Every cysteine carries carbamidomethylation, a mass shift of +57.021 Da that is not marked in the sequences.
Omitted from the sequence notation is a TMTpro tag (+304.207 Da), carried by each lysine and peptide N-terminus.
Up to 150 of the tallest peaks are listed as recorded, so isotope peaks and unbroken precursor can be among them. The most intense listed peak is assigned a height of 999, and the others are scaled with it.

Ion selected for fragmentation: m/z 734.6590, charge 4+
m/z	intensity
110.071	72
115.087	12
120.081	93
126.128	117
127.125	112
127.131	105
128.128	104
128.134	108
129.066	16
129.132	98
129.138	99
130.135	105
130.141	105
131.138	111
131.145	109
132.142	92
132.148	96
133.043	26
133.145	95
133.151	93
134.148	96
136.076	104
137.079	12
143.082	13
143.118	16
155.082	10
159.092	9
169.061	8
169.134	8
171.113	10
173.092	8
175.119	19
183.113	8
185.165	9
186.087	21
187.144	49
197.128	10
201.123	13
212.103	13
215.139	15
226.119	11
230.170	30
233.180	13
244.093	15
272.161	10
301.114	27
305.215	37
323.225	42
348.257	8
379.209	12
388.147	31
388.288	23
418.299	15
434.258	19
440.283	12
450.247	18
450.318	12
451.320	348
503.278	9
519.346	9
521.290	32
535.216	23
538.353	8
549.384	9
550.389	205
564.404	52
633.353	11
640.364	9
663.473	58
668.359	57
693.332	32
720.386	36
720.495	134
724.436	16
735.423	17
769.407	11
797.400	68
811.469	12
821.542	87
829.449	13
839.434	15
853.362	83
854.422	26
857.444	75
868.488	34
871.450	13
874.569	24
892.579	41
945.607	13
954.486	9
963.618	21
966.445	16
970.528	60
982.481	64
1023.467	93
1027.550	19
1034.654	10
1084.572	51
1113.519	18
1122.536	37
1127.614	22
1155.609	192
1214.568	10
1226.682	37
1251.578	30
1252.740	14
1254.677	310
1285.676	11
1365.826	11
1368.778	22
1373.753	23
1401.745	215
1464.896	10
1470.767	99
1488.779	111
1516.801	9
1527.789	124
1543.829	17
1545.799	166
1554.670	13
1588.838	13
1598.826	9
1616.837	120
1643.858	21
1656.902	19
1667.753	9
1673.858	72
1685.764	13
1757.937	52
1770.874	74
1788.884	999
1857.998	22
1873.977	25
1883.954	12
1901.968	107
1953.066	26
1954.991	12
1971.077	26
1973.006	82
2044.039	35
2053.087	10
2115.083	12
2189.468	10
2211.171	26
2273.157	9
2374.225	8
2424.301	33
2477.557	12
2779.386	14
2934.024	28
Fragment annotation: 451.320 is y1 +K; 550.389 is y2 +V; 663.473 is y3 +L; 720.495 is y4 +G; 821.542 is y5 +T; 892.579 is y6 +A; 963.618 is y7 +A; 1034.654 is y8 +A; 434.258 is b1 +E; 633.353 is b3 +QA; 720.386 is b4 +S; 857.444 is b5 +H; 970.528 is b6 +L; 1027.550 is b7 +G; 1084.572 is b8 +G; 1155.609 is b9 +A; 1254.677 is b10 +V; 1401.745 is b11 +F; 1488.779 is b12 +S; 1545.799 is b13 +G; 1616.837 is b14 +A; 1673.858 is b15 +G; 1788.884 is b16 +N[+0.9840]; 1901.968 is b17 +I; 1973.006 is b18 +A; 2044.039 is b19 +A; 2115.083 is b20 +A; 2273.157 is b22 +TG; 874.569 is y6-H2O; 945.607 is y7-H2O; 839.434 is b5-H2O; 1470.767 is b12-H2O; 1527.789 is b13-H2O; 1598.826 is b14-H2O; 1770.874 is b16-H2O; 1883.954 is b17-H2O; 1954.991 is b18-H2O; 829.449 is a5; 1127.614 is a9; 1226.682 is a10; 1373.753 is a11; 1588.838 is a14; 1873.977 is a17; 115.087 is internal AA-CO; 129.066 is internal GA; 143.082 is internal AA; 143.118 is internal LG-CO; 155.082 is internal AT-H2O; 171.113 is internal LG; 173.092 is internal AT; 186.087 is internal GGA; 244.093 is internal AGN[+0.9840]; 272.161 is internal TGL; 301.114 is internal GAGN[+0.9840]; 110.071 is imm. H; 120.081 is imm. F; 305.215 is cleaved tag; 126.128 is tag reporter; 127.125 is tag reporter; 127.131 is tag reporter; 128.128 is tag reporter; 128.134 is tag reporter; 129.132 is tag reporter; 129.138 is tag reporter; 130.135 is tag reporter; 130.141 is tag reporter; 131.138 is tag reporter; 131.145 is tag reporter; 132.142 is tag reporter; 132.148 is tag reporter; 133.145 is tag reporter; 133.151 is tag reporter; 134.148 is tag reporter
Interpretation: EQASHLGGAVFSGAGN[+0.9840]IAAATGLVK [0.98]
Modifications: deamidation on N16 | Molecular formula: C117[13C]14H213N31[15N]4O40 | Calculated monoisotopic mass: 2934.6060 Da | Mass error: +0.3 ppm | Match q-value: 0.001 | From protein: Beta-synuclein (Sncb, Q63754) | Observed mass: 2934.607 Da | Order not shown by the fragments: Q2-A3

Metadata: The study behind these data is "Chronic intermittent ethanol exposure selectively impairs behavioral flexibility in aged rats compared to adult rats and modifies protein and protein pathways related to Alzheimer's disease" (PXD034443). The sample originates from Rattus norvegicus. Sample conditions: material: hippocampus; time: young adult (8 weeks old at start); tmt mix: ethanol gavage and water gavage rats; fraction: 6. The peptides come from proteins digested with trypsin. Spectra from Q Exactive HF.